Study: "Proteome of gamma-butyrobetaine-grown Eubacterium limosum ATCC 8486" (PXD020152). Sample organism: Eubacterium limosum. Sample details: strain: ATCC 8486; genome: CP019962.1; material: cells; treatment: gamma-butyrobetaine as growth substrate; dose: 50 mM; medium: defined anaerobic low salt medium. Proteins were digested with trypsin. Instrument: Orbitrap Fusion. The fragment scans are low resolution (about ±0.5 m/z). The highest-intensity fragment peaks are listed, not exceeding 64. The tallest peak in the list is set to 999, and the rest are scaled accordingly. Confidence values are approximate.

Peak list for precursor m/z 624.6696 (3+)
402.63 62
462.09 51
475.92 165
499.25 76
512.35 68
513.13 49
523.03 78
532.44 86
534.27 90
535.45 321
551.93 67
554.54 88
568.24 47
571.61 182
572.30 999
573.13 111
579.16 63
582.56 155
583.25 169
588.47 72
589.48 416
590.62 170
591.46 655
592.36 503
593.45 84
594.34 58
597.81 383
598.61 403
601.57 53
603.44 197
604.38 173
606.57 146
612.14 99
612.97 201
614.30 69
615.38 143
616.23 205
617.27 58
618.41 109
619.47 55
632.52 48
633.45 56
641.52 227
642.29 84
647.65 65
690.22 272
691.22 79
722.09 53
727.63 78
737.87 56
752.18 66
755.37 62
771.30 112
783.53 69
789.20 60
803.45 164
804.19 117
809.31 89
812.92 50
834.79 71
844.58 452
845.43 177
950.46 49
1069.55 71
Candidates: {"LAGEKPVNIM[+15.9949]LVGDSGAGK": "99%"}
Modified residues: oxidation on M10; Precursor mass error: +2.5 ppm; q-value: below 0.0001; Observed mass: 1870.987 Da
Ion assignments: y10^2+ (475.92) | b5 (499.25) | y11^2+ (532.44) | y6 (534.27) | b10^2+ (535.45) | y12^2+ (589.48) | y7 (591.46) | b12^2+ (641.52) | y8 (690.22) | y8 iso1 (691.22) | b14^2+ (727.63) | b15^2+ (771.30) | y9 (803.45) | b8 (809.31) | y17^2+ (844.58) | y10 (950.46) | b10 (1069.55)